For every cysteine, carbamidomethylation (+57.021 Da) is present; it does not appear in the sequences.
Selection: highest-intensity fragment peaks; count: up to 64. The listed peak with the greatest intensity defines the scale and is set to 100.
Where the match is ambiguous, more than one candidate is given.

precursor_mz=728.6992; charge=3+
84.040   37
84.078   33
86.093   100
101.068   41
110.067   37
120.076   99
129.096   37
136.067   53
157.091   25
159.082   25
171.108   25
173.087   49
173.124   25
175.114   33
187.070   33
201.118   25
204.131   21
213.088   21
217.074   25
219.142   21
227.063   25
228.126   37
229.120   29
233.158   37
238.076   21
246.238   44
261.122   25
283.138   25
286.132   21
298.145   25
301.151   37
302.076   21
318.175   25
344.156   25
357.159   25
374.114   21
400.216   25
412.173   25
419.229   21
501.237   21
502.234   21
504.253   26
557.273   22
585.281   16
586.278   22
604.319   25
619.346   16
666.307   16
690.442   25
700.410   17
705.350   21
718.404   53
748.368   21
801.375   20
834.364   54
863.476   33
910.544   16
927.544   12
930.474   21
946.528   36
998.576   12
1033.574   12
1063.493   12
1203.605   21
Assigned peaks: 175.114: y1, 834.364: y8, 619.346: b5, 718.404: b6, 946.528: b8, 1033.574: b9, 344.156: y3-NH3, 700.410: b6-H2O
Possible identities:
1) RAFIMVLDSFGIGATEDADR: 90%
Precursor error: +3.5 ppm
Intensity explained: 13%
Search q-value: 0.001

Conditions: Digestion: trypsin.